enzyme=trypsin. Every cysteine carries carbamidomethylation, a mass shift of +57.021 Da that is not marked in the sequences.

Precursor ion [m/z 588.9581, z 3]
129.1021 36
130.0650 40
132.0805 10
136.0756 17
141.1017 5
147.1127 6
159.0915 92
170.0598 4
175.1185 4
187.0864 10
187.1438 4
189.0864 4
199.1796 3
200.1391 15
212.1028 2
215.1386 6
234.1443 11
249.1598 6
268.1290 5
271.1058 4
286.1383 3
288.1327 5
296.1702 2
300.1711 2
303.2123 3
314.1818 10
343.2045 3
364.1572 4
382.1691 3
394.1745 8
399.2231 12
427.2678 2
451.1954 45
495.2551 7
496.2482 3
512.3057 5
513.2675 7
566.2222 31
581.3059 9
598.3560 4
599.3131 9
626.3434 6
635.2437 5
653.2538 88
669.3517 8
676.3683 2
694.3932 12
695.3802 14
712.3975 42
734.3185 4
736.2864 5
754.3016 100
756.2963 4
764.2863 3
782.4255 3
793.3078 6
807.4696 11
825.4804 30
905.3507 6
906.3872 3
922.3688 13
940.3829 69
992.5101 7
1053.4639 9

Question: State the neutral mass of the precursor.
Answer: 1763.852 Da, obtained as 3 × (m/z − 1.00728).

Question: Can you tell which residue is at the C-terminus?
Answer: Residue: lysine (K).

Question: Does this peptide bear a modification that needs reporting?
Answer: No, nothing to report.

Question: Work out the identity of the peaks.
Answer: y7 754.3016, imm W 159.0915, y6 653.2538, y8 940.3829, y4 451.1954, b7 712.3975, y1-H2O 129.1021, y5 566.2222, b8 825.4804, b2 200.1391, y8-H2O 922.3688, b7-H2O 694.3932, int PSTL 399.2231, y2 234.1443, b8-H2O 807.4696, b3 314.1818, y9 1053.4639, b6 599.3131, b6-H2O 581.3059, y3 394.1745, y1 147.1127, int TL 215.1386, y7-H2O 736.2864, int PSTLI 512.3057, int WT 288.1327, int PST-H2O 268.1290, y6-H2O 635.2437, int TL-CO 187.1438, int ST 189.0864, int PST 286.1383, int IW 300.1711, int NP 212.1028, b3-H2O 296.1702

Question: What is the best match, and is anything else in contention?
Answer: AKNPSTLIWTSDGCSK
Probability correct: 99%